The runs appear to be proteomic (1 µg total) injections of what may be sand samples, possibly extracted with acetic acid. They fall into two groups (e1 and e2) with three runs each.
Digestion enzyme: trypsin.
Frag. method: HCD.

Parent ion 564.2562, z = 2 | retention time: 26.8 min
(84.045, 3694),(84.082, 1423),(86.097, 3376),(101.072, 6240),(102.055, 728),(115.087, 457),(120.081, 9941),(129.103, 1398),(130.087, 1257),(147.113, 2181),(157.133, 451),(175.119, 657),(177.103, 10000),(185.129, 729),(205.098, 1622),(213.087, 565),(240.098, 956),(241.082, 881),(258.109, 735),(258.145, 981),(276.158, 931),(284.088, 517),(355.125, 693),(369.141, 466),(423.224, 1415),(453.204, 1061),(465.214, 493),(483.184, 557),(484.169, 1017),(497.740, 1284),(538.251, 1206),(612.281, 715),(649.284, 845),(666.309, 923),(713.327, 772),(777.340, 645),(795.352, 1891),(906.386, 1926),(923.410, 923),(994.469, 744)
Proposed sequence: GFQEQDFEK, very strong
Modifications: none; Molecular formula: C50H70N12O18; Calculated mass: 1126.4931 Da; Mass error: +4.2 ppm; Residues whose order the peaks leave open: G1-F2
Fragment annotation: 84.045 (E-H2O immonium), 84.082 (K-NH3 immonium), 101.072 (Q immonium), 102.055 (E immonium), 120.081 (F immonium), 129.103 (y1-H2O), 130.087 (y1-NH3), 147.113 (y1), 177.103 (a2), 205.098 (b2), 240.098 (int QE-H2O), 258.109 (int QE), 258.145 (y2-H2O), 276.158 (y2), 423.224 (y3), 453.204 (y7-H2O(2+)), 538.251 (y4), 649.284 (y5-NH3), 666.309 (y5), 777.340 (y6-H2O), 795.352 (y6), 906.386 (y7-NH3), 923.410 (y7)